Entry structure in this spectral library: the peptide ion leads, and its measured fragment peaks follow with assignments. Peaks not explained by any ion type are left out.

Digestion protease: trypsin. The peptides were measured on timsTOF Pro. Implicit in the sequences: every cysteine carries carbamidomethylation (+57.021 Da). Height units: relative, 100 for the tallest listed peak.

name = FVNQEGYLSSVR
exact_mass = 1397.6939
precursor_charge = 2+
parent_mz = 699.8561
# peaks
781.418 Th / 100 "y7"
1152.563 Th / 65 "y10"
910.462 Th / 60 "y8"
1134.539 Th / 28 "y10-H2O"
561.339 Th / 27 "y5"
1038.523 Th / 25 "y9"
724.397 Th / 20 "y6"
1021.492 Th / 13 "y9-NH3"
448.251 Th / 12 "y4"
361.216 Th / 10 "y3"
361.187 Th / 8 "b3"
617.809 Th / 6 "y11-NH3++"
Confidence: confident